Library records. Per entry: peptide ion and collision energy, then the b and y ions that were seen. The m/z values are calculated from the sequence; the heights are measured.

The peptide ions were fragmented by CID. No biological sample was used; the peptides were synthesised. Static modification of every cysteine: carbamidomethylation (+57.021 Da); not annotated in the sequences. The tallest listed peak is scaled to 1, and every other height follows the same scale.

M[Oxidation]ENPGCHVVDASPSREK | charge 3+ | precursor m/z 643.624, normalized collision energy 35
260.148		0.02 "y4^2"
276.155		0.02 "y2"
277.085		0.09 "b2"
308.674		0.04 "y5^2"
352.190		0.02 "y6^2"
387.709		0.12 "y7^2"
391.128		0.13 "b3"
421.650		0.04 "b7^2"
432.257		0.01 "y3"
445.222		0.03 "y8^2"
471.184		0.08 "b8^2"
488.181		0.03 "b4"
519.289		0.02 "y4"
520.718		0.06 "b9^2"
544.291		0.03 "y10^2"
545.202		0.03 "b5"
578.232		0.06 "b10^2"
612.820		0.13 "y11^2"
613.750		0.15 "b11^2"
616.341		0.27 "y5"
657.266		0.03 "b12^2"
692.836		0.02 "y12^2"
703.373		0.08 "y6"
705.792		0.03 "b13^2"
721.346		0.08 "y13^2"
749.308		0.01 "b14^2"
769.873		1.00 "y14^2"
774.410		0.08 "y7"
826.894		0.60 "y15^2"
827.359		0.60 "b15^2"
842.292		0.03 "b7"
889.437		0.08 "y8"
891.415		0.10 "y16^2"
891.880		0.10 "b16^2"
941.360		0.02 "b8"
988.506		0.05 "y9"
1040.429		0.01 "b9"
1087.574		0.01 "y10"
1155.456		0.02 "b10"
1226.493		0.01 "b11"
1313.525		0.01 "b12"
1441.685		0.01 "y13"

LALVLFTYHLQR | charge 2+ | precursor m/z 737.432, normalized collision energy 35
298.213		0.19 "b3"
303.178		0.11 "y2"
397.281		0.30 "b4"
409.219		0.03 "y6^2"
416.262		0.20 "y3"
482.754		0.13 "y7^2"
510.365		0.13 "b5"
539.296		0.11 "y8^2"
553.320		0.43 "y4"
586.347		0.03 "b10^2"
588.830		0.17 "y9^2"
645.372		0.45 "y10^2"
650.377		0.04 "b11^2"
657.433		0.12 "b6"
680.890		0.08 "y11^2"
716.384		0.59 "y5"
758.481		0.04 "b7"
817.432		0.63 "y6"
921.544		0.05 "b8"
964.500		1.00 "y7"
1058.603		0.13 "b9"
1077.584		0.71 "y8"
1171.687		0.13 "b10"
1176.652		0.12 "y9"
1289.736		0.02 "y10"
1299.746		0.12 "b11"
1360.774		0.01 "y11"

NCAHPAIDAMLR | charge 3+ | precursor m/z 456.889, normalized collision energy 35
175.119		0.03 "y1"
210.125		0.02 "y3^2"
242.092		0.02 "b4^2"
245.644		0.05 "y4^2"
275.081		0.28 "b2"
288.203		0.16 "y2"
290.618		0.01 "b5^2"
303.157		0.13 "y5^2"
326.137		0.16 "b6^2"
346.118		0.03 "b3"
359.699		0.05 "y6^2"
382.679		0.10 "b7^2"
395.218		0.01 "y7^2"
419.243		0.43 "y3"
440.193		0.21 "b8^2"
443.744		0.36 "y8^2"
475.711		0.05 "b9^2"
483.177		0.13 "b4"
490.281		0.23 "y4"
512.274		0.10 "y9^2"
541.231		0.02 "b10^2"
547.792		1.00 "y10^2"
580.230		0.02 "b5"
605.308		0.44 "y5"
627.808		0.40 "y11^2"
651.267		0.37 "b6"
718.392		0.11 "y6"
764.351		0.03 "b7"
789.429		0.01 "y7"
879.378		0.01 "b8"
886.482		0.17 "y8"
950.415		0.01 "b9"
1081.455		0.01 "b10"

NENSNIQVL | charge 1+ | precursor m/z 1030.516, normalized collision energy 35
358.136		0.01 "b3"
359.229		0.01 "y3"
445.168		0.03 "b4"
472.313		0.01 "y4"
559.211		0.06 "b5"
586.356		0.02 "y5"
672.295		0.53 "b6"
673.388		0.07 "y6"
787.431		0.07 "y7"
800.353		0.21 "b7"
899.422		1.00 "b8"
916.473		0.02 "y8"

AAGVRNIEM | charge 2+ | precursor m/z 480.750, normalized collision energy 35
143.081		0.03 "b2"
150.058		0.23 "y1"
200.103		0.04 "b3"
228.140		0.02 "b5^2"
279.101		0.16 "y2"
285.161		0.01 "b6^2"
299.171		0.07 "b4"
341.703		0.05 "b7^2"
381.202		0.01 "y6^2"
392.185		0.22 "y3"
406.225		0.77 "b8^2"
409.713		0.23 "y7^2"
445.232		0.04 "y8^2"
455.272		0.06 "b5"
506.228		0.02 "y4"
569.315		0.03 "b6"
662.329		0.19 "y5"
682.399		0.59 "b7"
761.397		0.02 "y6"
811.442		1.00 "b8"
818.419		0.21 "y7"
889.456		0.01 "y8"

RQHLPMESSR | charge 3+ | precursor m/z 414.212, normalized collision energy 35
143.087		0.01 "b2^2"
175.095		0.01 "y3^2"
175.119		0.01 "y1"
211.617		0.03 "b3^2"
262.151		0.01 "y2"
268.159		0.19 "b4^2"
285.167		0.02 "b2"
305.137		0.01 "y5^2"
316.685		0.04 "b5^2"
349.183		0.05 "y3"
353.663		1.00 "y6^2"
382.205		0.05 "b6^2"
422.226		0.28 "b3"
446.727		0.04 "b7^2"
478.226		0.10 "y4"
490.243		0.02 "b8^2"
533.759		0.01 "b9^2"
535.310		0.45 "b4"
542.764		0.01 "y9^2"
609.266		0.06 "y5"
632.363		0.01 "b5"
706.319		0.30 "y6"
763.403		0.01 "b6"
819.403		0.01 "y7"
956.462		0.01 "y8"